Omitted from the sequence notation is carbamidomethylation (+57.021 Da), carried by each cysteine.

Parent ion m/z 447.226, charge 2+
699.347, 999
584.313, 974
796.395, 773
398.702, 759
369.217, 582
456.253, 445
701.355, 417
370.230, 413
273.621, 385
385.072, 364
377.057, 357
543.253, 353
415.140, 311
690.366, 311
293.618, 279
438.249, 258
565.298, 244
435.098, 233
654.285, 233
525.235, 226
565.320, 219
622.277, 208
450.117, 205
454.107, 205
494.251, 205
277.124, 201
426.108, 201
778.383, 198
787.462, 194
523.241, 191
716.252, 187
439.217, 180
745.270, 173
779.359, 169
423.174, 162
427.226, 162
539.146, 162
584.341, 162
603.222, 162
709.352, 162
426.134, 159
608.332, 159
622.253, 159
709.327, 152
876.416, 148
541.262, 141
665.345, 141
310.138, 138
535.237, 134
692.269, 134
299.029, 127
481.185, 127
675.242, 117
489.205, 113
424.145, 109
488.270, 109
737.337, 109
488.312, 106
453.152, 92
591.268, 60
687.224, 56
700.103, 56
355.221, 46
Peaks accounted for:
369.217: y3
456.253: y4
584.313: y6
699.347: y7
796.395: y8
398.702: y8^2
310.138: b3
525.235: b6
622.277: b7
438.249: y4-H2O
778.383: y8-H2O
779.359: y8-NH3
Candidate sequences:
1. PPDGASPPR | 99%
Calculated monoisotopic mass: 892.4403 Da
Share of listed intensity explained: 37%
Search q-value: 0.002
From protein: Feruloyl-CoA synthetase (CCNA_03446, A0A0H3CBL8)
Residues: 3-11
Order not shown by the fragments: G4-A5, P8-R9

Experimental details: The analysed material came from Caulobacter vibrioides NA1000. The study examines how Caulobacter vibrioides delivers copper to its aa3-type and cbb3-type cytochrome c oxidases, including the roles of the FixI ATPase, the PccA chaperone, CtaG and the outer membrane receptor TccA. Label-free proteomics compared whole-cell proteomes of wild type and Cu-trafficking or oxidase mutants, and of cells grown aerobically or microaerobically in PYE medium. The sample: strain: NA1000; material: whole cells. Proteins were digested with trypsin. These spectra were measured on timsTOF Pro.